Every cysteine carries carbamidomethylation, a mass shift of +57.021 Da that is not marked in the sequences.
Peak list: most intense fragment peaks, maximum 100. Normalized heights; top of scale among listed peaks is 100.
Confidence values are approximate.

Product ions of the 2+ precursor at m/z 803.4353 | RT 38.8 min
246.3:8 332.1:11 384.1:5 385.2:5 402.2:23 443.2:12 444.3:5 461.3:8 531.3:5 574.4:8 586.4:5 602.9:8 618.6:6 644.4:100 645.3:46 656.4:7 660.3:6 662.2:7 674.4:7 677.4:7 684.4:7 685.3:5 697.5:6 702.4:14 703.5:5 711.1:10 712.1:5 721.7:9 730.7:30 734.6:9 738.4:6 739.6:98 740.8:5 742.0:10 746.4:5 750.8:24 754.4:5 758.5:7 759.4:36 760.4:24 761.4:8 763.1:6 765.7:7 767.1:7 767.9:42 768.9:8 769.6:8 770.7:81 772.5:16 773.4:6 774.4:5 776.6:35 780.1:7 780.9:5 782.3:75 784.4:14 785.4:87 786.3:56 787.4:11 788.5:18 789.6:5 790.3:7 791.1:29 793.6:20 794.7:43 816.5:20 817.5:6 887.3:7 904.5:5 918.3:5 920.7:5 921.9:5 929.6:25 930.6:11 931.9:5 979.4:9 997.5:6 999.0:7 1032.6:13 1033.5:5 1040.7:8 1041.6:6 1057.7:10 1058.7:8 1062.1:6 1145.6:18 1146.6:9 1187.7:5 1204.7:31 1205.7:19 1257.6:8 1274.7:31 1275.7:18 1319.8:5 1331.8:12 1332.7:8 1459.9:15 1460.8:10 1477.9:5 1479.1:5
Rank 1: KGTDFQLNQLEGKK [99%]
Modifications: none | Backbone bonds with an ion: 13 of 13 | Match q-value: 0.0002 | Order not fixed by the main ion series: none
Identified fragments:
y4 461.3
y5 574.4
y6 702.4
y7 816.5
y8 929.6
y9 1057.7
y10 1204.7
y10++ 602.9
y11 1319.8
y12++ 711.1
y13 1477.9
y13++ 739.6
b4 402.2
b6 677.4
b8 904.5
b9 1032.6
b10 1145.6
b11 1274.7
b12 1331.8
b13 1459.9
y4-H2O 443.2
y6-H2O 684.4
y9-NH3 1040.7
y10-NH3 1187.7
b5-H2O 531.3
b6-NH3 660.3
b7-H2O 772.5
b11-NH3 1257.6
precursor-H2O++ 794.7
y6 isotope 703.5
y7 isotope 817.5
y8 isotope 930.6
b9 isotope 1033.5
y9-NH3 isotope 1041.6
y9 isotope 1058.7
b10 isotope 1146.6
y10 isotope 1205.7
b11 isotope 1275.7
b12 isotope 1332.7
b13 isotope 1460.8
y13 isotope 1479.1

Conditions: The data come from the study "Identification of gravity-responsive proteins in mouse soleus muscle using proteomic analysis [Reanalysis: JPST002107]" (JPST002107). The specimen is from Mus musculus. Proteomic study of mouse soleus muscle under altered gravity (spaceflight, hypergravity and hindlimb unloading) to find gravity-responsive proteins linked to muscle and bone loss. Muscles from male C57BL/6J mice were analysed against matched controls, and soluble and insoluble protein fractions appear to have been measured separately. Protease used: trypsin. Peptides were fragmented with CID and the spectra were recorded on LTQ Orbitrap Elite. MS2 resolution: low (0.5 m/z tolerance).